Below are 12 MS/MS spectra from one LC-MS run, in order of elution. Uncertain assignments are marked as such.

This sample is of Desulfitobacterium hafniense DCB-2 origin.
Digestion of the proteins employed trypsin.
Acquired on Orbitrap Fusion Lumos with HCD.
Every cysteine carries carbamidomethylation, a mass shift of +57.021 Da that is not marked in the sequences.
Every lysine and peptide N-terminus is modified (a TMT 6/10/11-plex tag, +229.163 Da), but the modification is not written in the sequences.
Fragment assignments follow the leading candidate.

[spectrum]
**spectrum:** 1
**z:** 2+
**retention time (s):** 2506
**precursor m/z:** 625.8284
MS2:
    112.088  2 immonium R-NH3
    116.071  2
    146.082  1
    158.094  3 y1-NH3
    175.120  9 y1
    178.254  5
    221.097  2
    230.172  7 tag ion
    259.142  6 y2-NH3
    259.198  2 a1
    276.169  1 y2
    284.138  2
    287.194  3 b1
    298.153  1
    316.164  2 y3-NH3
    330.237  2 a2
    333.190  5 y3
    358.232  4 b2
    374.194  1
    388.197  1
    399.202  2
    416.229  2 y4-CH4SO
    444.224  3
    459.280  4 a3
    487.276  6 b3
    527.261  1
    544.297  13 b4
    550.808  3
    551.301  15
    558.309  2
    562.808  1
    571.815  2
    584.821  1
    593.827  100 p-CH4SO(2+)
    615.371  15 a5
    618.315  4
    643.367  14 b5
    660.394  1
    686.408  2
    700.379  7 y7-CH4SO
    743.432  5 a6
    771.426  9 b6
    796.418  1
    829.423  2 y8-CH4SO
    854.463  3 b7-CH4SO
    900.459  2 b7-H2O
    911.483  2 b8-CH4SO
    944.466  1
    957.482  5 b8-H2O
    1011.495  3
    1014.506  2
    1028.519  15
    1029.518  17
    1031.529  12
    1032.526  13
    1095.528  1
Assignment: GAEGVQM(+15.99)GTR [99%]
PTMs: oxidation on M7 | Formula: C47[13C]4H88N15[15N]O18S | Backbone bonds with an ion: 9 of 9

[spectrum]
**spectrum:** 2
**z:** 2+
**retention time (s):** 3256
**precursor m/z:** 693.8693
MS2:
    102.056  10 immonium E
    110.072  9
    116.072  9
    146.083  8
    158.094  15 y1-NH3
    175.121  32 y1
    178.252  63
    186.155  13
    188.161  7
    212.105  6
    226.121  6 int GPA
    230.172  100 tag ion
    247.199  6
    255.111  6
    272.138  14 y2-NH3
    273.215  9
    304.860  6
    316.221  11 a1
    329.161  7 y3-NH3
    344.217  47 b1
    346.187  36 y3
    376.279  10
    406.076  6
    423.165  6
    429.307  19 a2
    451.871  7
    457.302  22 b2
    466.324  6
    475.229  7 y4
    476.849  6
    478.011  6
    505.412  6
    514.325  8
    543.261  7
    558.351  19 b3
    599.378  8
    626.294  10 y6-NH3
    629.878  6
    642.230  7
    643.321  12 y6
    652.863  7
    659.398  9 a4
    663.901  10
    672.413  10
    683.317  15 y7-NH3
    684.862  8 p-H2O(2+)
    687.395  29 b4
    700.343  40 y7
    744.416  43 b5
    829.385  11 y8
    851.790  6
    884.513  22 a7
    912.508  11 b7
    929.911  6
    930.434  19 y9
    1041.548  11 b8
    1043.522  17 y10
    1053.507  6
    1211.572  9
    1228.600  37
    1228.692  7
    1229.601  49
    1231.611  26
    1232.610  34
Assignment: NLTQ(+0.98)GPAEGNR [99%]
PTMs: deamidation on Q4 | Formula: C54[13C]4H96N17[15N]O21 | Backbone bonds with an ion: 8 of 10

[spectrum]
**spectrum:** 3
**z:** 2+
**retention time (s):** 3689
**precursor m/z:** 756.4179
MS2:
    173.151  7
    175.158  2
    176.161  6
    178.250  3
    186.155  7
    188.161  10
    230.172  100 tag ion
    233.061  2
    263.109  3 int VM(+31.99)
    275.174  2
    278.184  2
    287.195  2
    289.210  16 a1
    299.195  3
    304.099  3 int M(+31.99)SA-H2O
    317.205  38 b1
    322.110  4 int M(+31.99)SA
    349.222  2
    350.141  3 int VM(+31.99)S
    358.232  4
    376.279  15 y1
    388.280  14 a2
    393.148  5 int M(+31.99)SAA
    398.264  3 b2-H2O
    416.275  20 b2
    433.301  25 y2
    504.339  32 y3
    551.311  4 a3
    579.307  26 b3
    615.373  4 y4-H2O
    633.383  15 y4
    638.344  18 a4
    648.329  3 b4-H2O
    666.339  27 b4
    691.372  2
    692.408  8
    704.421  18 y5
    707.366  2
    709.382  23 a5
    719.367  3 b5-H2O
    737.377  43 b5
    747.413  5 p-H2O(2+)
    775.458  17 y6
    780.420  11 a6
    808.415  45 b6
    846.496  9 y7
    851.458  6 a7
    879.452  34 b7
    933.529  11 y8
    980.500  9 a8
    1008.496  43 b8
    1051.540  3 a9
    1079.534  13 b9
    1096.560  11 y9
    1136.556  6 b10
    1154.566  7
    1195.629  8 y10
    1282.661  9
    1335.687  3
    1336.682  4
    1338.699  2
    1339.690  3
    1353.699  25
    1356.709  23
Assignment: SVM(+31.99)SAAAEAGK [90%]
PTMs: dioxidation on M3 | Formula: C57[13C]8H112N14[15N]2O22S | Backbone bonds with an ion: 10 of 10

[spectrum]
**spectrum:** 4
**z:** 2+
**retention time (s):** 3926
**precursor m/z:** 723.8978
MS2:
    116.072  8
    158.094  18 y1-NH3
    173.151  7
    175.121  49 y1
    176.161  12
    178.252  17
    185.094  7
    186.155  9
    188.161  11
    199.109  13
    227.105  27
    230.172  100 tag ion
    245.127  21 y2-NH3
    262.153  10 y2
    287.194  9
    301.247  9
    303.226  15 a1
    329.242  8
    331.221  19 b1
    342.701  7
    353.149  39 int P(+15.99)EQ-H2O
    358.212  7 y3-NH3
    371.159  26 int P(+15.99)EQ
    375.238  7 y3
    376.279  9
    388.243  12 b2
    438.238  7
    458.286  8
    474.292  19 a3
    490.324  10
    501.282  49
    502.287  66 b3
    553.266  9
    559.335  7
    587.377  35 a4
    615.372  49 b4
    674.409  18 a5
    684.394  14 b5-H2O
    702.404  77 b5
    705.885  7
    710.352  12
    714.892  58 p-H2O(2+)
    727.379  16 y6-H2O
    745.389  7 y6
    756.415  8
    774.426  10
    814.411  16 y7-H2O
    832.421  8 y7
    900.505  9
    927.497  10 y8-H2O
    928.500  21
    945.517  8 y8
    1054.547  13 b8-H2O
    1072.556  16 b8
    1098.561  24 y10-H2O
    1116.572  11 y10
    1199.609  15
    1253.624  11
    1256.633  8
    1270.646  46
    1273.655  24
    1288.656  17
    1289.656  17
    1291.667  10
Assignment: TGNLSP(+15.99)EQLSR [45%]

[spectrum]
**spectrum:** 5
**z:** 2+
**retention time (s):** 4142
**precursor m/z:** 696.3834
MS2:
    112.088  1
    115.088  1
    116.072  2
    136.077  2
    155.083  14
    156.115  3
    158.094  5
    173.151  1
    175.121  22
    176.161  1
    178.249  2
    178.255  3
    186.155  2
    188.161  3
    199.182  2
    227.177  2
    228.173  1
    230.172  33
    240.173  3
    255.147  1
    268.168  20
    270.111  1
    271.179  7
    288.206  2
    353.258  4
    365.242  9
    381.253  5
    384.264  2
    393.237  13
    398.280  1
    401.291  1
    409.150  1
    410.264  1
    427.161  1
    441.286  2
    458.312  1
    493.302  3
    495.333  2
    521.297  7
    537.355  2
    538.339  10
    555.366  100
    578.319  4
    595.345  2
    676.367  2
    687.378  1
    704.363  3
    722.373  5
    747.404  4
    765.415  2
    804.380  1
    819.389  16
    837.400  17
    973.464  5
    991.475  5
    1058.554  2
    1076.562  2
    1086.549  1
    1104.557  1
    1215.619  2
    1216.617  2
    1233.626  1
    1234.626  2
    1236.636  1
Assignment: none found

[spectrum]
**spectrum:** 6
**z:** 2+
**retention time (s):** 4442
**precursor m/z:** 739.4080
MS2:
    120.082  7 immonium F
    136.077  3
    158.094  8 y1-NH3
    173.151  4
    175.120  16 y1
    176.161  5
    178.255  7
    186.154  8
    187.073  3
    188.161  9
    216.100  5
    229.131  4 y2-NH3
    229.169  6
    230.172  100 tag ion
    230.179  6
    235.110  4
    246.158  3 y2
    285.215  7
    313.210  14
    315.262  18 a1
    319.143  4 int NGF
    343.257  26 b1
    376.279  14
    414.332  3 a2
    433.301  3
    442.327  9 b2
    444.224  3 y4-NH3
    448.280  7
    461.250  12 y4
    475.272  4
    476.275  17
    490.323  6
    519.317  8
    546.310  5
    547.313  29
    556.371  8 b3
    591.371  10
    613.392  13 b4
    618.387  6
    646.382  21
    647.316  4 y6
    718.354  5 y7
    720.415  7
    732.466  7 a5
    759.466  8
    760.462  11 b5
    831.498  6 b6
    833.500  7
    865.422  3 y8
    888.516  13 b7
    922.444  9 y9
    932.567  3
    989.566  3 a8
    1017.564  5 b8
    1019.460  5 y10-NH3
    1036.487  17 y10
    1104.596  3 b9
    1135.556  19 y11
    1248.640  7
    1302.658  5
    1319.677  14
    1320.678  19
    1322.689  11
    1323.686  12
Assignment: LVNGFAGESQAR [99%]
PTMs: only the fixed ones | Formula: C61[13C]4H105N18[15N]O20 | Backbone bonds with an ion: 11 of 11

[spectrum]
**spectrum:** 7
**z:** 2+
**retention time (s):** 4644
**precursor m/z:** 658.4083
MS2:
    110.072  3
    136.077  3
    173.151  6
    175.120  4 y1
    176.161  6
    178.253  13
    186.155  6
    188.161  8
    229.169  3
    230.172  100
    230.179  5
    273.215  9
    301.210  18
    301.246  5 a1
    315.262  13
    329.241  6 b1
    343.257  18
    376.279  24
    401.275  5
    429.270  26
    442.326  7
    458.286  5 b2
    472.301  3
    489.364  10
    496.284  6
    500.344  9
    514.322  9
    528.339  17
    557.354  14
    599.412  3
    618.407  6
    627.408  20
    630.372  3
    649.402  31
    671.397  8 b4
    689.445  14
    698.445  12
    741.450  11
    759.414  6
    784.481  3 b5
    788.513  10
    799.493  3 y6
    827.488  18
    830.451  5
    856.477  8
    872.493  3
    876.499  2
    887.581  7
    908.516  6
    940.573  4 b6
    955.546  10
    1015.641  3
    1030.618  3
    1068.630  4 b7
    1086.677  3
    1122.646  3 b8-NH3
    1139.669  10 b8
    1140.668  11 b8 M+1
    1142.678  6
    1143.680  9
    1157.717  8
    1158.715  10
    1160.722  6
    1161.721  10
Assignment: VEGRLRQAR via the M+2 peak [85%]
PTMs: only the fixed ones | Formula: C52[13C]4H101N20[15N]O15 | Backbone bonds with an ion: 8 of 8

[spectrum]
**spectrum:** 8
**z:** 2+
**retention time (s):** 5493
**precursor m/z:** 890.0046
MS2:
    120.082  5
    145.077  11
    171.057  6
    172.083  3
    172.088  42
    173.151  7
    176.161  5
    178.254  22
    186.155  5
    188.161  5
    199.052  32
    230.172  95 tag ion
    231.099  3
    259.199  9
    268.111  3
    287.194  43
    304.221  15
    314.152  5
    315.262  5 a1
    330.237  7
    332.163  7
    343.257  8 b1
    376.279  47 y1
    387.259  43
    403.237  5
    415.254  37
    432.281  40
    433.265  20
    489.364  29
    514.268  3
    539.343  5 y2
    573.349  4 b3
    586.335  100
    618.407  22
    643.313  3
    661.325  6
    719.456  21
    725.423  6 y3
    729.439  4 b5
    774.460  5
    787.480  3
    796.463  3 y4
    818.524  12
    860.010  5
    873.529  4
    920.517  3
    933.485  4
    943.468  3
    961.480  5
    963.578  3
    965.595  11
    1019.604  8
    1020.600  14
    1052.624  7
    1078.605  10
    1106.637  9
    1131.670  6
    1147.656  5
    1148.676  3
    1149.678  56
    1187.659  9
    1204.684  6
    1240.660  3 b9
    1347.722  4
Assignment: ITEGVTH(+15.99)AWYK [40%]

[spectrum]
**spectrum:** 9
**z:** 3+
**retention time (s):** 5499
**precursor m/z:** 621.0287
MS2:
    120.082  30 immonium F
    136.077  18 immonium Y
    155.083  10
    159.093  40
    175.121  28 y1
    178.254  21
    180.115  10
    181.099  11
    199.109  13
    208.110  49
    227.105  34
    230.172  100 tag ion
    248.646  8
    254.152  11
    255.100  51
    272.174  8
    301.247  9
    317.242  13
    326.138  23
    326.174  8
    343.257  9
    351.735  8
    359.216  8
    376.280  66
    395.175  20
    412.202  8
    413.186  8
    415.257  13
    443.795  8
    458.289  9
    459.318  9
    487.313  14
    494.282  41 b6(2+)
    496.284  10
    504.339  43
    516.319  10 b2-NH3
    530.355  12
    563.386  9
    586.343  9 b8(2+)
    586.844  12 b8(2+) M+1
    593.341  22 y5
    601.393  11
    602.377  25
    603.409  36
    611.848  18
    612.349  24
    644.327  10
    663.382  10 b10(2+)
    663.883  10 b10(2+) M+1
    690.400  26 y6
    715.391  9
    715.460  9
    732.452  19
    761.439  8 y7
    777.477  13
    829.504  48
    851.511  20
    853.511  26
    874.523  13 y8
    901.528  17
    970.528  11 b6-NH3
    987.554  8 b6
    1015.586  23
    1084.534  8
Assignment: FRPIEN(+0.98)IAPGVVYR [80%]

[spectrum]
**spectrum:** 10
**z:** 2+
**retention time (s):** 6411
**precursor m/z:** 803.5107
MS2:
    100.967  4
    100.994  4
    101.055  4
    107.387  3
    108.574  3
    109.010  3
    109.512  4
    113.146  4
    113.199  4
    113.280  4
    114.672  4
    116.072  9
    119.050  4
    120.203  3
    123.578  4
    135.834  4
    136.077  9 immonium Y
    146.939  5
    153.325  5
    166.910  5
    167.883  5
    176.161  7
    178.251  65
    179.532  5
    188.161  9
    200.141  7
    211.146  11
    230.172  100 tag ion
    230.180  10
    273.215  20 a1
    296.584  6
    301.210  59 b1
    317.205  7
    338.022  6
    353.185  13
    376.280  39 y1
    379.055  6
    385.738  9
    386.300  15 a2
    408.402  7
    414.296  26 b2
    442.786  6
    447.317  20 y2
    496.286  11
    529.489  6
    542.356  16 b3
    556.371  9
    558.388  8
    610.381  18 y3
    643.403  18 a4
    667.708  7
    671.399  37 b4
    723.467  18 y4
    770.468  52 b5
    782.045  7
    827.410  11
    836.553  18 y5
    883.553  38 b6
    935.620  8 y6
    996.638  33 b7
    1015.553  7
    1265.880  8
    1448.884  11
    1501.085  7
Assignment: AIQQ(+0.98)VLLYAK [99%]
PTMs: deamidation on Q4 | Formula: C70[13C]8H130N14[15N]2O19 | Backbone bonds with an ion: 9 of 9

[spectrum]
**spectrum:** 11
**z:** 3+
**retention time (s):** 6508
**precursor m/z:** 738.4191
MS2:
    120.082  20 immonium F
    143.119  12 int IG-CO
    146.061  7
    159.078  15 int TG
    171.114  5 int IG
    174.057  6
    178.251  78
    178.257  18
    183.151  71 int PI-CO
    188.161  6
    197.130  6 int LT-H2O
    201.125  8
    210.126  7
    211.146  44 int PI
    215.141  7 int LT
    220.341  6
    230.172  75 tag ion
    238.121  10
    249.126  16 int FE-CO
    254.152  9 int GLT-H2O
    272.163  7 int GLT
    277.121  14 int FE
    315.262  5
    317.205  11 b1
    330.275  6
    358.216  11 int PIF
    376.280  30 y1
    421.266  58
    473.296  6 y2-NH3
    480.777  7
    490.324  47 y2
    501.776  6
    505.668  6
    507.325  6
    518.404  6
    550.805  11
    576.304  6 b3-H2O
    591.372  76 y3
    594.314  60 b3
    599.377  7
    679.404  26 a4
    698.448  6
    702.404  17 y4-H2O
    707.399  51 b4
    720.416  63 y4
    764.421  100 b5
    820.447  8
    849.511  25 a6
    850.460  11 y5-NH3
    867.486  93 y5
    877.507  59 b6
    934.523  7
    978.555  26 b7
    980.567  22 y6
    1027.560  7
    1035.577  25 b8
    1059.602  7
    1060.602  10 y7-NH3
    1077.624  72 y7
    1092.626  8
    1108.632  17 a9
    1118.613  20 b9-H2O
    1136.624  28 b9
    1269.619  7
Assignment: SSW(+3.99)IGLTGTPIFETNK [90%]
PTMs: oxidation to kynurenine on W3 | Formula: C95[13C]8H163N21[15N]2O30 | Backbone bonds with an ion: 14 of 15

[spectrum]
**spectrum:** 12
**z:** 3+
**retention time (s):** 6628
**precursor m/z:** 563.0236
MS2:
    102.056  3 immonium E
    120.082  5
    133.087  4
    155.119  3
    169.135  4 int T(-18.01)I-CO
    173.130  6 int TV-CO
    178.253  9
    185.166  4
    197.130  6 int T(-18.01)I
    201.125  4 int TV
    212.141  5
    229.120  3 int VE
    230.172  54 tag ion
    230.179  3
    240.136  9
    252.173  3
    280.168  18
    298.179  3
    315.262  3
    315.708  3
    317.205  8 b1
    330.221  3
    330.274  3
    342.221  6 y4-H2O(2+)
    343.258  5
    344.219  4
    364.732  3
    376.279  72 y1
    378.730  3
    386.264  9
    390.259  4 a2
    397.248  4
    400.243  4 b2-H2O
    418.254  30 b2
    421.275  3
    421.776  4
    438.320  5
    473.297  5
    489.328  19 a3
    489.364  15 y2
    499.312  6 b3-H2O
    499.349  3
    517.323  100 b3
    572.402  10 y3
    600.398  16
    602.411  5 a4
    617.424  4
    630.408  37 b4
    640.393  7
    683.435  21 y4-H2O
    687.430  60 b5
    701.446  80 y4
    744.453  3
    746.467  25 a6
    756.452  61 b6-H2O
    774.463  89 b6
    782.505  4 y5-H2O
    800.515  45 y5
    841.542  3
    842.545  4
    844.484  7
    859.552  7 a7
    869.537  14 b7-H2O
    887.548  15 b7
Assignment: STVIGSIVET(-18.01)IK [85%]
PTMs: dehydration on T10 | Formula: C71[13C]8H137N15[15N]2O22 | Backbone bonds with an ion: 11 of 11